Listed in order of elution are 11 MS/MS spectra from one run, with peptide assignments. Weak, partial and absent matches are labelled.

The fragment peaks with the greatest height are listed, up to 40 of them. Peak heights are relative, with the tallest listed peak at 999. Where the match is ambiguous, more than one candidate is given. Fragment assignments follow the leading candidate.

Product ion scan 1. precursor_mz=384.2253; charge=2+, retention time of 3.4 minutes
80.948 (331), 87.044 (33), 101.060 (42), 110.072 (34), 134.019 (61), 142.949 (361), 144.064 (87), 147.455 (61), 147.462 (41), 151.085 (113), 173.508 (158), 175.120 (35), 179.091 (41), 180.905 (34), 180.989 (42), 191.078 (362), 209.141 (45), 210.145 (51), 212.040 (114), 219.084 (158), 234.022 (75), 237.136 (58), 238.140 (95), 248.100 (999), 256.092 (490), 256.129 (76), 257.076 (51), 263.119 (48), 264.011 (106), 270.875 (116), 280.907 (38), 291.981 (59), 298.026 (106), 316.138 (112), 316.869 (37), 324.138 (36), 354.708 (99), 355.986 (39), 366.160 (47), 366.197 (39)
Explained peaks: no ion series assigned
Leading candidate: no confident match

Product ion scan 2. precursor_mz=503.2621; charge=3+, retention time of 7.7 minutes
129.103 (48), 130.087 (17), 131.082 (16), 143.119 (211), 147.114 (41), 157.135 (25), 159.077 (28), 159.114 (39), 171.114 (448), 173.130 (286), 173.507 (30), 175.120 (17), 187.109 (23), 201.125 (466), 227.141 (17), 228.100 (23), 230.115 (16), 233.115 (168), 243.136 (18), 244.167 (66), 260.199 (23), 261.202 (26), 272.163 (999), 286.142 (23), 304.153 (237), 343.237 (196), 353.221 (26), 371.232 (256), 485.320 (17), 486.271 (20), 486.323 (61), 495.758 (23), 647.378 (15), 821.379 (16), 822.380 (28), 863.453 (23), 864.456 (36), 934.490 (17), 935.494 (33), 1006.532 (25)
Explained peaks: no ion series assigned
Leading candidate: no peptide assigned

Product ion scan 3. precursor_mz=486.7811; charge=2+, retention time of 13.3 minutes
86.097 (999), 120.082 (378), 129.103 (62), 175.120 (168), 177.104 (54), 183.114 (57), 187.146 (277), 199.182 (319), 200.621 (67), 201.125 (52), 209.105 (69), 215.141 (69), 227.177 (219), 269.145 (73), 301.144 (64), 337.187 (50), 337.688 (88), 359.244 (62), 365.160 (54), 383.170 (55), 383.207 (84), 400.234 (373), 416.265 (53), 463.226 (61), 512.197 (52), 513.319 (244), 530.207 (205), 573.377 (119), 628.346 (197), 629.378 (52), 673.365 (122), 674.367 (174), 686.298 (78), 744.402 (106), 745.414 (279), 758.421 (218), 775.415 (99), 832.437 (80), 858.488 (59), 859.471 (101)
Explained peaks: 175.12 y1, 359.24 y3, 573.38 y5, 859.47 y8, 86.10 immonium L/I
Leading candidate: LNGDTLALR - 90%
Chemical formula: C41H73N13O14
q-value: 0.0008
Species: Saccharomyces cerevisiae

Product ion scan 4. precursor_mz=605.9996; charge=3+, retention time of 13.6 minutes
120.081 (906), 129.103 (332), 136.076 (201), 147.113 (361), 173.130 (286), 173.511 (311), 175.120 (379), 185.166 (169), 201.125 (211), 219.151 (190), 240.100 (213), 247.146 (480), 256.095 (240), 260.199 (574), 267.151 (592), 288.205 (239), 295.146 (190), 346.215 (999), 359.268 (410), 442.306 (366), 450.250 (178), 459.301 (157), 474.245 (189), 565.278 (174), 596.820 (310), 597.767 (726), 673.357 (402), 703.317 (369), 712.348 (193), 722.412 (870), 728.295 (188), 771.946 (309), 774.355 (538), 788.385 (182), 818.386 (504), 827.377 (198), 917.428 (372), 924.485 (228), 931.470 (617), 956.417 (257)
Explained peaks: no ion series assigned
Leading candidate: none found

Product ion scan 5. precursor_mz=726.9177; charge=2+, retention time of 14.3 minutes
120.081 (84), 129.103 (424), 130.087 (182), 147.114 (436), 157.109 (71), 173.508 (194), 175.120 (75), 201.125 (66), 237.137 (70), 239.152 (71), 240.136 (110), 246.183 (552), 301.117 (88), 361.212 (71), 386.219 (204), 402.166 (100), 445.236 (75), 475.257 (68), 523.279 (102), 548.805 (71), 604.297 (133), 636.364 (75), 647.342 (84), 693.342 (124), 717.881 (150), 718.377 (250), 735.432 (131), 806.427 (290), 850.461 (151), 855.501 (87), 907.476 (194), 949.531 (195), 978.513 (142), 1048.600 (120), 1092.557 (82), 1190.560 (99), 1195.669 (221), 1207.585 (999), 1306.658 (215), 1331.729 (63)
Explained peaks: no ion series assigned
Leading candidate: not identified

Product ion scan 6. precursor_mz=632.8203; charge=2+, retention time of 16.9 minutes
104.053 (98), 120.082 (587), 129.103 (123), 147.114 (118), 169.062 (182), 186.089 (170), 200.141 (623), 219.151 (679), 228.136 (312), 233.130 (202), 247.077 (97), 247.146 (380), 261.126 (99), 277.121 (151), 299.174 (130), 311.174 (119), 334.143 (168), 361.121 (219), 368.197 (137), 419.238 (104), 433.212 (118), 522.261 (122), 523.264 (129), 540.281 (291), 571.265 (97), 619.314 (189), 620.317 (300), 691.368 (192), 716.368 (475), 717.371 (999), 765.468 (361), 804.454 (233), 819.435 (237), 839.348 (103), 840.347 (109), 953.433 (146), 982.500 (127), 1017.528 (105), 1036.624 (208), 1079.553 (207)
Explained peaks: 147.11 y1, 819.44 y7, 982.50 y8, 1079.55 y9, 540.28 y9^2, 186.09 b2, 129.10 y1-H2O, 261.13 y2-NH3, 169.06 b2-NH3, 104.05 immonium M
Leading candidate: GQPYAEIEVMK - 90%
Chemical formula: C56H89N13O18S
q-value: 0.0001
Species: Saccharomyces cerevisiae

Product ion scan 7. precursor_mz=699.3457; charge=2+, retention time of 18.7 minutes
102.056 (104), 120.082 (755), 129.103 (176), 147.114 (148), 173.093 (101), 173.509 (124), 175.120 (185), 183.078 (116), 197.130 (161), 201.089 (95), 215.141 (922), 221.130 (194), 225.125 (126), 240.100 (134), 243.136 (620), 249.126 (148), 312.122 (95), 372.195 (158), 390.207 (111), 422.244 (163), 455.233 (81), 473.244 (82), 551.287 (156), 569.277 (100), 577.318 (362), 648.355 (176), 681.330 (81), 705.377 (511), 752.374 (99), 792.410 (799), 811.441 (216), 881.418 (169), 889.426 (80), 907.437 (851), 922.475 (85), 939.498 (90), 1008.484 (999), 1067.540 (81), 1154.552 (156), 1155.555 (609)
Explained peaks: 175.12 y1, 577.32 y5, 648.36 y6, 705.38 y7, 792.41 y8, 907.44 y9, 1008.48 y10, 1155.56 y11, 243.14 b2, 390.21 b3, 889.43 y9-H2O, 569.28 y11-H2O^2, 225.13 b2-H2O, 372.20 b3-H2O, 473.24 b4-H2O, 102.06 a1, 215.14 a2, 221.13 internal FT-CO, 249.13 internal FT, 120.08 immonium F
Leading candidate: ELFTDSGAGTMIR - 99%
Chemical formula: C59H96N16O21S
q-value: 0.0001
Species: Saccharomyces cerevisiae

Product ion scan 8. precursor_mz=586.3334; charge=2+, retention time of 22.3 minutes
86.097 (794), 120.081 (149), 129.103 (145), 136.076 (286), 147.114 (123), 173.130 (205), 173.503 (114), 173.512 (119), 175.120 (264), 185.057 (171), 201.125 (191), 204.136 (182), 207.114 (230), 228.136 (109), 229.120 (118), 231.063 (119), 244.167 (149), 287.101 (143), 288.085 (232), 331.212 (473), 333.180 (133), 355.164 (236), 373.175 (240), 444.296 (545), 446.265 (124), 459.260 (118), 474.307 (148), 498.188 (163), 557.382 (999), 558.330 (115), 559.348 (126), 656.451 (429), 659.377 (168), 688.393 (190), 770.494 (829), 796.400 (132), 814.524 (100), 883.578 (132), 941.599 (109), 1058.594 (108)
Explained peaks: no ion series assigned
Leading candidate: none found

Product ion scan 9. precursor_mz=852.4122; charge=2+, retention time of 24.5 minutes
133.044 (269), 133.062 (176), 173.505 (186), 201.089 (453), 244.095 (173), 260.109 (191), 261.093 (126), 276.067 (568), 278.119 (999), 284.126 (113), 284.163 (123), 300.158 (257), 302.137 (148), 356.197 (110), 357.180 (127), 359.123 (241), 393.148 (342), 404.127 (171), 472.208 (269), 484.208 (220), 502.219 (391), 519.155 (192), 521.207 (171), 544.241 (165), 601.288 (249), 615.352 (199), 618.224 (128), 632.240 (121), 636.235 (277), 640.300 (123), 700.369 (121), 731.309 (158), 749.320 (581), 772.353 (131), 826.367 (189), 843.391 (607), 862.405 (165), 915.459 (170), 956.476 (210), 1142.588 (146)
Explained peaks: no ion series assigned
Leading candidate: unidentified

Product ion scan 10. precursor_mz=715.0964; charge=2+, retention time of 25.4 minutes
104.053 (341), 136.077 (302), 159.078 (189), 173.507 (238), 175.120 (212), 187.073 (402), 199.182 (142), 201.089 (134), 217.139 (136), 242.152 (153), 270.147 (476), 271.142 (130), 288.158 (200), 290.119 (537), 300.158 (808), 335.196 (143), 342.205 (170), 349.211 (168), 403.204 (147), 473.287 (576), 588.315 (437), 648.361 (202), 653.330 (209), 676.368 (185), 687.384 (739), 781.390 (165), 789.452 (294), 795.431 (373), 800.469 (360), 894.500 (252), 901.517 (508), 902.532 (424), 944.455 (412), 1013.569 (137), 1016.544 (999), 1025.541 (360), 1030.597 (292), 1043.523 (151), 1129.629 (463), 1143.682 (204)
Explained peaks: no ion series assigned
Leading candidate: no reliable match

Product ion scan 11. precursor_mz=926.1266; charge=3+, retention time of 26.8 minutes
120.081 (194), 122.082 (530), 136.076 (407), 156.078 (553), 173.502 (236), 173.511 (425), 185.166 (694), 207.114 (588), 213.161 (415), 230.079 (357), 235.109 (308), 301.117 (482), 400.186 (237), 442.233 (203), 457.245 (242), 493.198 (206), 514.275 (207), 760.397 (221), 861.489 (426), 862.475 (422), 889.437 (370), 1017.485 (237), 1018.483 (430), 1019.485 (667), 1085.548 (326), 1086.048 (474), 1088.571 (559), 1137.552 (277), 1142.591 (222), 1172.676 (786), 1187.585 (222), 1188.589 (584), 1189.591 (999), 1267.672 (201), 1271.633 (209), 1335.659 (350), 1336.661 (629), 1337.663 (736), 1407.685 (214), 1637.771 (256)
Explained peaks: no ion series assigned
Leading candidate: none found

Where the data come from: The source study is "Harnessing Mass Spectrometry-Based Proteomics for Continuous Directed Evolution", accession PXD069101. Species sampled: Saccharomyces cerevisiae. Recorded for this sample: method: nano C18 LC, Orbitrap Fusion DDA, label-free. Protein cleavage by trypsin. Method used for fragmentation: HCD.